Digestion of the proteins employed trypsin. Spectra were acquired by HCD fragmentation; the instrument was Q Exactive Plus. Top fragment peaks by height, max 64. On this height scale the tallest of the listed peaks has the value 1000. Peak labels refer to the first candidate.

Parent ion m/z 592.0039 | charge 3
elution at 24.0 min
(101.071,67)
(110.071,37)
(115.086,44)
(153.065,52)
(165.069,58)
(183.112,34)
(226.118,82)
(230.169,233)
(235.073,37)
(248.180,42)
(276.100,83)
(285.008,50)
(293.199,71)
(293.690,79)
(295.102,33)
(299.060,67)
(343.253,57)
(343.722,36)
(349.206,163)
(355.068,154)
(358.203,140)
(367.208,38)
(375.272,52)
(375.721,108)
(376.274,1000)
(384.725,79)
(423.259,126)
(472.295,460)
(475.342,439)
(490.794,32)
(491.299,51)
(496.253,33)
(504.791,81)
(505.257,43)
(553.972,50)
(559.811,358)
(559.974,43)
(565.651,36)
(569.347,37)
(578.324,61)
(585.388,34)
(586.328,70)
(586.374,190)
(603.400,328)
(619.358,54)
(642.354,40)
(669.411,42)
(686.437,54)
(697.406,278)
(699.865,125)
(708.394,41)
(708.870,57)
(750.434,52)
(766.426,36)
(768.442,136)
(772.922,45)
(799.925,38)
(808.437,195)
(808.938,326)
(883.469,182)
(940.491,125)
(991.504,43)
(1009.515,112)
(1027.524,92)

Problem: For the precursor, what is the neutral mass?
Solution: From (m/z − 1.00728) × 3 we get 1772.990 Da.

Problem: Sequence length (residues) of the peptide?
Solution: Number of residues: 8.

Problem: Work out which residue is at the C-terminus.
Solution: The residue is lysine (K).

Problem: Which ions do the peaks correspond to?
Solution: y1 (376.274) | y2 (491.299) | y3 (619.358) | y4 (766.426) | y7(2+) (708.394) | b3(2+) (423.259) | b4(2+) (504.791) | b5(2+) (578.324) | b6(2+) (642.354) | b7(2+) (699.865) | precursor-NH3(3+) (586.328) | immonium Q (101.071) | intact tag (230.169)

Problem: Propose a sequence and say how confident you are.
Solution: [TMT6plex]-EK[TMT6plex]EYFQDK[TMT6plex]
Confidence in the match: very high
Apparently also in the isolation window: [TMT6plex]-LEPQADGSM[Oxidation]QVK[TMT6plex], 3+, precursor 592.99. Ions: b2 (472.295) | y2 (475.342) | b3 (569.347) | y3 (603.400) | b4 (697.406) | y4 (750.434) | b5 (768.442) | b6 (883.469) | b7 (940.491) | y7 (1009.515) | b8 (1027.524)